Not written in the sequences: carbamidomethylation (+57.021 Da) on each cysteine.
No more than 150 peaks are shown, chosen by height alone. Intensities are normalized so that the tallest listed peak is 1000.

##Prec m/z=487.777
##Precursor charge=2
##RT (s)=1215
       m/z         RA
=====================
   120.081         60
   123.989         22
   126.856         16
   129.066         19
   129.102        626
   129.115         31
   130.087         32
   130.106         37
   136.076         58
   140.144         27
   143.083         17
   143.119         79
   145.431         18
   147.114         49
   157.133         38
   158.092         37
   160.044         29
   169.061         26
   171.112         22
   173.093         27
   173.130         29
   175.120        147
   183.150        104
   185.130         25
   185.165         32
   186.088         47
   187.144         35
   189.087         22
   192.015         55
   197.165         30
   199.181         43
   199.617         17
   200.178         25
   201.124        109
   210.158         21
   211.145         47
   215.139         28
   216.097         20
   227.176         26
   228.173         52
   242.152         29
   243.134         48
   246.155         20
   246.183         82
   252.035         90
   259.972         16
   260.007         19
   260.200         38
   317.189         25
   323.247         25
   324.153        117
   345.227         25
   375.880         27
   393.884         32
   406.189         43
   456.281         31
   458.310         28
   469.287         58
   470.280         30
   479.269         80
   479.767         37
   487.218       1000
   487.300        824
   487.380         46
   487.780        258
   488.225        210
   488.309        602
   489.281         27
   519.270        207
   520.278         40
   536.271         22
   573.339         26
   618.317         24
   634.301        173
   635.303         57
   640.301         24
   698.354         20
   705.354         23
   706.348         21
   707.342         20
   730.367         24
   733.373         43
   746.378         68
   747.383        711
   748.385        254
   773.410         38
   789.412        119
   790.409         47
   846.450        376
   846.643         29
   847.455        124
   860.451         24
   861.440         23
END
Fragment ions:
129.12  Imm-R
158.09  y1-NH3
175.12  y1
200.18  a2
210.16  b2-H2O
211.15  b2-NH3
228.17  b2
246.16  y2
323.25  b3-H2O
406.19  y3
456.28  b4
479.27  p-NH3++
479.77  p-NH3++ isotope
487.78  p++
519.27  y4
520.28  y4 isotope
634.30  y5
635.30  y5 isotope
730.37  y6-NH3
747.38  y6
748.39  y6 isotope
846.45  y7
847.46  y7 isotope
Possible sequences:
* KVLDICAR, probability 99%
Modifications: only the fixed ones
Explained intensity: 33%
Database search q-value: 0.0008
Precursor neutral mass: 973.539 Da

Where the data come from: For digestion, trypsin was used. Spectra were acquired by HCD fragmentation; the instrument was LTQ Orbitrap Elite.